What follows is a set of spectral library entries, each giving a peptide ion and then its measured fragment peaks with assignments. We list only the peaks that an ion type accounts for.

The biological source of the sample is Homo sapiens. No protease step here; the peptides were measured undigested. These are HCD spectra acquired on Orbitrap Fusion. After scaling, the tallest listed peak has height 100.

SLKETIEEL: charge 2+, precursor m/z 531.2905
84.044	30	imm E-H2O
84.081	27	imm K-NH3
86.096	100	imm L/I
102.055	39	imm E
132.102	72	y1+
173.128	41	a2+
187.144	5	internal TI-CO
197.129	20	internal TI-H2O
201.123	17	b2+
213.087	5	internal ET-H2O
215.139	4	internal TI
231.098	5	internal ET
240.134	5	internal KE-H2O
241.082	10	internal EE-H2O
243.134	57	y2-H2O+
258.145	4	internal KE
259.093	9	internal EE
261.145	18	y2+
329.219	4	b3+
341.182	4	internal KET-H2O
359.193	3	internal KET
372.177	9	y3-H2O+
390.187	9	y3+
401.222	5	b7++
440.251	8	b4-H2O+
456.738	5	b8-H2O++
458.261	11	b4+
465.743	33	b8++
472.277	6	internal LKET
522.285	14	precursor-H2O++
541.298	7	b5-H2O+
559.309	15	b5+
654.382	10	b6-H2O+
672.393	29	b6+
783.424	9	b7-H2O+
801.435	44	b7+
843.442	6	y7-H2O+
861.452	27	y7+
912.466	6	b8-H2O+
930.477	47	b8+
Est. probability: 99%

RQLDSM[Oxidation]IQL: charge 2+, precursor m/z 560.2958
84.044	16	imm Q-NH3
86.096	68	imm L/I
101.071	19	imm Q
112.087	2	imm R-NH3
132.102	11	y1+
242.150	39	y2-H2O+
243.134	19	y2-NH3+
260.161	23	y2+
268.140	2	b2-NH3+
285.167	5	b2+
291.654	3	b5-H2O++
356.218	2	y3-NH3+
365.171	15	b6-H2O++
370.256	3	a3+
373.245	4	y3+
374.177	10	b6++
398.252	8	b3+
430.719	21	b7++
485.744	5	b8-H2O++
486.238	3	b8-NH3++
494.748	73	b8++
513.279	35	b4+
528.296	2	precursor-CH4SO++
551.291	14	precursor-H2O++
551.786	16	precursor-NH3++
572.316	3	a5+
582.300	28	b5-H2O+
600.311	32	b5+
607.313	2	y5+
683.347	17	b6-CH4SO+
729.336	3	b6-H2O+
747.346	100	b6+
796.432	6	b7-CH4SO+
832.435	28	a7+
860.429	68	b7+
924.493	2	b8-CH4SO+
988.488	14	b8+
Est. probability: 99%

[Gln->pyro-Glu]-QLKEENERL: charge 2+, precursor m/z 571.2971
84.045	15	a1+
84.081	94	imm K-NH3
86.097	39	imm L/I
101.107	5	imm K
102.055	15	imm E
132.102	7	y1+
197.129	28	a2+
225.124	4	b2+
244.094	7	internal EN
271.177	7	y2-NH3+
288.204	16	y2+
353.219	6	b3+
417.246	9	y3+
450.724	7	y7-NH3++
459.238	19	y7++
464.252	15	b4-H2O+
482.262	24	b4+
505.750	19	b8++
514.264	6	y4-NH3+
529.240	5	internal ENER
531.291	35	y4+
562.290	21	precursor-H2O++
611.304	5	b5+
642.320	8	y5-H2O+
660.333	68	y5+
771.364	19	y6-H2O+
772.353	5	y6-NH3+
789.375	100	y6+
917.469	15	y7+
Est. probability: 99%

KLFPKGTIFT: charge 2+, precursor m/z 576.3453
84.081	72	imm K-NH3
86.096	100	imm L/I
120.065	21	y1+
120.081	75	imm F
267.134	25	y2+
371.244	10	b3-H2O+
389.255	24	b3+
763.436	38	y7+
885.555	35	b8+
910.501	40	y8+
1023.583	18	y9+
1032.623	13	b9+
Est. probability: 99%

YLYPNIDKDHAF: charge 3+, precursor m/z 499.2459
110.071	12	imm H
120.081	23	imm F
136.076	100	imm Y
166.086	5	y1+
184.108	3	internal PN-CO
212.103	12	internal PN
233.129	3	internal YP-CO
237.123	4	y2+
249.160	52	a2+
253.093	7	internal DH
261.124	3	internal YP
277.155	21	b2+
324.131	3	internal DHA
325.187	2	internal PNI
374.182	4	y3+
440.216	3	b3+
493.571	4	precursor-NH3+++
520.248	3	y9-NH3++
528.759	35	y9++
601.288	3	y10-H2O++
601.781	3	y10-NH3++
610.291	97	y10++
617.303	3	y5+
666.832	16	y11++
732.329	8	y6+
845.416	6	y7+
959.457	8	y8+
1056.507	7	y9+
Est. probability: 99%

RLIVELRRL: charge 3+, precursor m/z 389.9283
84.044	5	imm E-H2O
86.096	49	imm L/I
102.055	10	imm E
112.087	18	imm R-NH3
132.102	5	y1+
199.181	7	internal LI-CO
201.123	4	internal VE-CO
222.656	48	y3++
227.176	4	internal LI
229.118	5	internal VE
242.198	18	a2+
253.166	25	b2-NH3+
270.193	30	b2+
270.685	6	y4-NH3++
279.198	100	y4++
288.203	12	y2+
355.282	30	a3+
366.250	10	b3-NH3+
383.277	43	b3+
384.253	15	precursor-NH3+++
393.254	10	y6++
427.278	24	y3-NH3+
449.796	19	y7++
454.350	18	a4+
465.319	7	b4-NH3+
482.346	18	b4+
506.338	12	y8++
540.363	17	y4-NH3+
583.393	26	a5+
594.362	10	b5-NH3+
611.388	60	b5+
669.405	19	y5-NH3+
768.472	12	y6-NH3+
881.556	5	y7-NH3+
Est. probability: 99%